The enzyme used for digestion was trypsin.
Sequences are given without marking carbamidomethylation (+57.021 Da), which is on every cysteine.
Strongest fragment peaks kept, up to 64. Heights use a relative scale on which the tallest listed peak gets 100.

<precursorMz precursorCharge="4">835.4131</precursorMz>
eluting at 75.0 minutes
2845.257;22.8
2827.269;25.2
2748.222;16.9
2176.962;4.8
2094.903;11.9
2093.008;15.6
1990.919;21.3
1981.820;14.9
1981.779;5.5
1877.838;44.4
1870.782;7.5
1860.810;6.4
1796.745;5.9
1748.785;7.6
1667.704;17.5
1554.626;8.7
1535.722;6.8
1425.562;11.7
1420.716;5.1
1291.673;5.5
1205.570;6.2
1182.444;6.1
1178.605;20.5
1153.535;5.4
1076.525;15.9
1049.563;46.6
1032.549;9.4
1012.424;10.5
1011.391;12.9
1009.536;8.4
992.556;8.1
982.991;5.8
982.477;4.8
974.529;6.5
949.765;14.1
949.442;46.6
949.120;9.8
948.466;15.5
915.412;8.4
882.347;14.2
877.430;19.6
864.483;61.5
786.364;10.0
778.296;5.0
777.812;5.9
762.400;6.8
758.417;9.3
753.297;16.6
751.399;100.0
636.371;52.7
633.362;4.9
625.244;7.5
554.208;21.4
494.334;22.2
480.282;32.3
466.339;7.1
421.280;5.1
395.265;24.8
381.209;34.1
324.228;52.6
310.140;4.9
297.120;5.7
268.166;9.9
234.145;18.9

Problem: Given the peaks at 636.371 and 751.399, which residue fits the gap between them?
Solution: The observed gap, 115.028, agrees with the residue mass of aspartate (D), 115.027.

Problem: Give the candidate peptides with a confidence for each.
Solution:
1. AVPILPPDEDAQEEGNKDELEGQLDGVVFSK (near certain, 99%)

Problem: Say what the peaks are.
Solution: 234.145 is y2 | 268.166 is b3 | 310.140 is internal-PPD | 324.228 is internal-PIL | 381.209 is y3 | 421.280 is internal-PILP | 466.339 is a5 | 480.282 is y4 | 494.334 is b5 | 554.208 is internal-PPDED | 625.244 is internal-PPDEDA | 633.362 is internal-PILPPD | 636.371 is y6 | 751.399 is y7 | 864.483 is y8 | 974.529 is y9-H2O | 982.477 is y18 2+ | 1049.563 is y10 | 1178.605 is y11 | 1420.716 is y13 | 2093.008 is y19 | 2748.222 is y25 | 2827.269 is y26-H2O

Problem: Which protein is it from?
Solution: Myosin class II heavy chain (SMACR_05260, A0A8S8ZPH4), residues 686 to 716.

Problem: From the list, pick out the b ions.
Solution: b3 and b5.

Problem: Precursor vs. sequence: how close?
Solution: By calculation the m/z is 835.4123, which means an error of +0.9 ppm.

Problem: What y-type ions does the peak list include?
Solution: y2, y3, y4, y6, y7, y8, y10, y11, y13, y18, y19 and y25.